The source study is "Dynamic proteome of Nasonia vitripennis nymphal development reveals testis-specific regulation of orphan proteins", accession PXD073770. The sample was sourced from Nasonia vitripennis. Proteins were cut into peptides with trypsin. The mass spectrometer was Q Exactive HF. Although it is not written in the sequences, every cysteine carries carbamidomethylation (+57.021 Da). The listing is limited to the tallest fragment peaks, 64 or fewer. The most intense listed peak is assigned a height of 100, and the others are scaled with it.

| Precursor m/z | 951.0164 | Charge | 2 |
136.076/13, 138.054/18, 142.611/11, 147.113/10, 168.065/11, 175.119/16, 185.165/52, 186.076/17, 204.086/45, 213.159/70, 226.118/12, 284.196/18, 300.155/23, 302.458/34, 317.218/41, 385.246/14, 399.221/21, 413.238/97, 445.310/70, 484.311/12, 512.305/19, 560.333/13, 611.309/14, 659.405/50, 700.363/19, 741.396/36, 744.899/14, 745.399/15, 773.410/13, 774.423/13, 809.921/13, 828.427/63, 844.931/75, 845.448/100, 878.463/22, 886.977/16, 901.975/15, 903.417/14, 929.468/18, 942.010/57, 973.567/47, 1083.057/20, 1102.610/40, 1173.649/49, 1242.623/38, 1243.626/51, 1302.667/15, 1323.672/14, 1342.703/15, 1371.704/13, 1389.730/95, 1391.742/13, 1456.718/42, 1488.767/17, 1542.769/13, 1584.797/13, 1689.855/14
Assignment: VIAEVSEAEKADVDKAVK
P(correct): 0.99
Other contenders: none close
Modified residues: none; Theoretical neutral mass: 1900.0153 Da; Precursor mass error: +1.5 ppm; Bonds covered: 15 of 17; Source protein: Aldehyde dehydrogenase domain-containing protein (100119724, A0A7M7QAD0); Order taken from the database: V1-I2, K10-A11
Annotation:
  147.113 y1
  185.165 a2
  213.159 b2
  284.196 b3
  300.155 int(AEV)
  317.218 y3
  385.246 a4
  413.238 b4
  445.310 y4
  484.311 a5
  512.305 b5
  560.333 y5
  659.405 y6
  744.899 y14 2+
  745.399 y14 2+ M+1
  774.423 y7
  828.427 b16 2+
  844.931 y16 2+
  942.010 precursor-H2O 2+
  973.567 y9
  1102.610 y10
  1173.649 y11
  1242.623 b12
  1243.626 b12 M+1
  1302.667 y12
  1323.672 b13-H2O
  1371.704 y13-H2O
  1389.730 y13
  1456.718 b14
  1488.767 y14
  1584.797 b15